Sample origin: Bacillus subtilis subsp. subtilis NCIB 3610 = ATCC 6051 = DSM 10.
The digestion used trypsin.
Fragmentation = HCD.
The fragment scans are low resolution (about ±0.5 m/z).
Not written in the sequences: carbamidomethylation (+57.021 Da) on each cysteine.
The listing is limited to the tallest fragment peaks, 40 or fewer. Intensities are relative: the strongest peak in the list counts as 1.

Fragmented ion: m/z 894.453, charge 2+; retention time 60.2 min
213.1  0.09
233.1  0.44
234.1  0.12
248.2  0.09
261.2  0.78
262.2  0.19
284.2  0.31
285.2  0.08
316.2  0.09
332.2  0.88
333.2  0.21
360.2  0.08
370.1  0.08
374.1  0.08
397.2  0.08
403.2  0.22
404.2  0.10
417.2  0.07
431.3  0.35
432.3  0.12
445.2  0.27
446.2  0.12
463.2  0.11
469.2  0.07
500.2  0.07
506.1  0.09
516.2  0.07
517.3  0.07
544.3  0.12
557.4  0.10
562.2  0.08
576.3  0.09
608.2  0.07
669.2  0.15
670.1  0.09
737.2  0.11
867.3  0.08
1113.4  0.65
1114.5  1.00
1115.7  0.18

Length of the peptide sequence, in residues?
Residues: 15.

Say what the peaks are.
332.2	b3+
261.2	b2+
1113.4	y9+
233.1	a2+
431.3	b4+
403.2	a4+
669.2	y5+
544.3	b5+
432.3	b4+ iso1
557.4	y9++
506.1	y4+
248.2	y2+
360.2	y3-NH3+
516.2	a5+

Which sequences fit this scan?
FLAVLMPAFEYEETK 99%

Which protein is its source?
DNA topoisomerase 3 (topB, P96583), residues 395 to 409.